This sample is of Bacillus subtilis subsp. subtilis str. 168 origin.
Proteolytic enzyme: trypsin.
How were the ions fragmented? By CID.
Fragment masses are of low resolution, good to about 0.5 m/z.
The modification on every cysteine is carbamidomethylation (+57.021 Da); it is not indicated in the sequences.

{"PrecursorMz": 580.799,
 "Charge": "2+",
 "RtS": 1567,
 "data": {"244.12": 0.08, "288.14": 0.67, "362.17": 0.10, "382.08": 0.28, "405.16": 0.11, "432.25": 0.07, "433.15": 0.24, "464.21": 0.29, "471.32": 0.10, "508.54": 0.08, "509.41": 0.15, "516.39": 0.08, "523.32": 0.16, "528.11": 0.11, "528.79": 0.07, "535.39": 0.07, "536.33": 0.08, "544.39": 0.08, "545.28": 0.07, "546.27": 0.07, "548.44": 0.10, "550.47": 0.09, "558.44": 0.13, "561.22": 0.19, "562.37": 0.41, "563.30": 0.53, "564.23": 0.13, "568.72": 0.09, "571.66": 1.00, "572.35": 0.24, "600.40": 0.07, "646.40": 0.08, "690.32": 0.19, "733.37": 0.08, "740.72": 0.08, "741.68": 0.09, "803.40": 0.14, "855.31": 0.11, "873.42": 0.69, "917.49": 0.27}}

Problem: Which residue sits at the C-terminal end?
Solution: R, arginine.

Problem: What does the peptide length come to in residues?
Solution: 10 amino acid residues.

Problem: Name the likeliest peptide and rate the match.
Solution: DKNLEGTDIR (99%)

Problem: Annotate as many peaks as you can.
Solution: b2 = 244.12 | y2 = 288.14 | b4 = 471.32 | y9^2+ = 523.32 | y5-17 = 544.39 | y5 = 561.22 | p-18^2+ = 571.66 | b5 = 600.40 | y6 = 690.32 | y7 = 803.40 | b8-18 = 855.31 | b8 = 873.42 | y8 = 917.49

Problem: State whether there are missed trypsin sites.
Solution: The count is 1, after K2.